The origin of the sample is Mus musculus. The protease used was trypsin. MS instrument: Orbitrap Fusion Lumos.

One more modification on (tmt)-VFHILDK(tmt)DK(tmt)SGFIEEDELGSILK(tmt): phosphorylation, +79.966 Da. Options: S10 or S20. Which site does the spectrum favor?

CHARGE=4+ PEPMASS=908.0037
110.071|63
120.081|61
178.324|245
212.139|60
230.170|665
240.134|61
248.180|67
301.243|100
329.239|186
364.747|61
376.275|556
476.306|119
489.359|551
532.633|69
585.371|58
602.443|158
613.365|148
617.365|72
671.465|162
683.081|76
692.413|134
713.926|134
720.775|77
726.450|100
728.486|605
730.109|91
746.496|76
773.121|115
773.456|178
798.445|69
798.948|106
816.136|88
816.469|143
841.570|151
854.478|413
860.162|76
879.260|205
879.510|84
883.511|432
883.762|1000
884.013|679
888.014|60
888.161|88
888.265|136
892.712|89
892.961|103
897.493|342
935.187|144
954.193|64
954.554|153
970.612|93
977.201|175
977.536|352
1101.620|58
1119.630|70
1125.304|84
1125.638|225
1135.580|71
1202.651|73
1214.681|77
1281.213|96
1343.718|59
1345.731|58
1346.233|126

Placement on S20 fits b16(3+) at 854.478, b17(3+) at 897.493 and b18(3+) at 935.187; placement on S10 does not. Localized to S20: (tmt)-VFHILDK(tmt)DK(tmt)SGFIEEDELGS(ph)ILK(tmt).

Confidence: 99%
Explained peaks: 110.07 imm. H; 120.08 imm. F; 230.17 intact tag; 301.24 a1; 329.24 b1; 364.75 y5-H3PO4(2+); 376.28 y1; 476.31 b2; 489.36 y2; 585.37 a3; 602.44 y3; 613.37 b3; 671.47 y4-H3PO4; 692.41 b12(3+); 713.93 b8(2+); 726.45 b4; 728.49 y5-H3PO4; 730.11 b13(3+); 773.12 b14(3+); 773.46 b14(3+) isotope; 816.14 b15(3+); 816.47 b15(3+) isotope; 841.57 y6-H3PO4; 854.48 b16(3+); 883.51 prec-H3PO4(4+); 883.76 prec-H3PO4(4+) isotope; 884.01 prec-H3PO4(4+) 2nd isotope; 897.49 b17(3+); 935.19 b18(3+); 954.19 b19(3+); 954.55 b6; 970.61 y7-H3PO4; 1214.68 y9-H3PO4; 1281.21 b16(2+); 1343.72 y10-H3PO4; 1345.73 b17(2+); 1346.23 b17(2+) isotope